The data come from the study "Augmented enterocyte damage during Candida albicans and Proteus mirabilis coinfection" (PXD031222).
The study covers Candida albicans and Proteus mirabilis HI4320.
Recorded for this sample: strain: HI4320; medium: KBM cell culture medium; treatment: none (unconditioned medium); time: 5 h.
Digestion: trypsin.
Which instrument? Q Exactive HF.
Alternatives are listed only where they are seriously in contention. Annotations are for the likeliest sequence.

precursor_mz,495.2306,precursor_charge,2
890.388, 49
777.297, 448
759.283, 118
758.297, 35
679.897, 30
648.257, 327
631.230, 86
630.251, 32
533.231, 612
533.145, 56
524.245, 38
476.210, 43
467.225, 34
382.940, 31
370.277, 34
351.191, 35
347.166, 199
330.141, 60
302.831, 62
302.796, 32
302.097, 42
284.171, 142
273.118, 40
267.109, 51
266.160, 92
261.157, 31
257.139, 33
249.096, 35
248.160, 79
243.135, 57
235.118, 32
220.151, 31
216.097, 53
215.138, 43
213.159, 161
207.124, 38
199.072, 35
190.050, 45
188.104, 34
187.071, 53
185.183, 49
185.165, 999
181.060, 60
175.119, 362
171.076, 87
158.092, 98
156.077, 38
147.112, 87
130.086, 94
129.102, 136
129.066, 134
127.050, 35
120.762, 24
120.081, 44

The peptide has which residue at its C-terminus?
The residue is arginine (R).

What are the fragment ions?
y1	175.119
y3	347.166
y4	476.210
y5	533.231
y6	648.257
y7	777.297
y8	890.388
b2	213.159
y1-NH3	158.092
y2-NH3	273.118
y3-NH3	330.141
y6-H2O	630.251
y6-NH3	631.230
y7-H2O	759.283
a2	185.165
int. GE	187.071
int. IE-CO	215.138
int. IE	243.135
int. EN[Deamidated]G	302.097

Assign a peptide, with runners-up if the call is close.
VIEN[Deamidated]GEGDR (confidence 0.99)

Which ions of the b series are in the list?
b2.

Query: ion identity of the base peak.
m/z 185.165: a2, the first 2 residues (VI), charge 1+, minus CO.